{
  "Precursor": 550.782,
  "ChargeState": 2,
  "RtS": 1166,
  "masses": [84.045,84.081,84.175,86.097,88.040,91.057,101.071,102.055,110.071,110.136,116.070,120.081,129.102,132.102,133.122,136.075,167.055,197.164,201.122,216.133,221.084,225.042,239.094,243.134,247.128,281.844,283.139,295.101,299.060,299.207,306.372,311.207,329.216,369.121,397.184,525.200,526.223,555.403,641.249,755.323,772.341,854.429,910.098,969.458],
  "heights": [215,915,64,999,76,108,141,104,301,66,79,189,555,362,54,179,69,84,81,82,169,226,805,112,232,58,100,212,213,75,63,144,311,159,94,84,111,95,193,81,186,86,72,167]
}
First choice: KSLPGQNEDL
Confidence: fairly confident, 90%
PTMs: none | Elemental formula: C46H77N13O18 | Calculated monoisotopic mass: 1099.5510 Da | Matched intensity: 50% | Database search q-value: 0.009 | From protein: Cystatin-A (CSTA, P01040) | Location: 71-80 | Species: Homo sapiens | Precursor neutral mass: 1099.549 Da
Annotated peaks: 132.102 y1; 247.128 y2; 772.341 y7; 216.133 b2; 329.216 b3; 854.429 b8; 969.458 b9; 311.207 b3-18; 283.139 PGQ internal; 526.223 PGQNE internal; 641.249 PGQNED internal; 84.045 immonium E-18; 84.081 immonium K-17; 86.097 immonium L/I; 88.040 immonium D; 101.071 immonium Q; 102.055 immonium E

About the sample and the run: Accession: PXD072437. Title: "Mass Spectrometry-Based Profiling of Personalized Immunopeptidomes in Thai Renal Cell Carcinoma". Sample origin: Homo sapiens. Experimental condition: material: kidney tumour tissue; clinical group: renal cell carcinoma; extract: HLA class I immunopeptides (W6/32 immunoprecipitation); fraction: 2. Note that the peptides were measured with no protease digestion. Acquisition instrument: Q Exactive HF.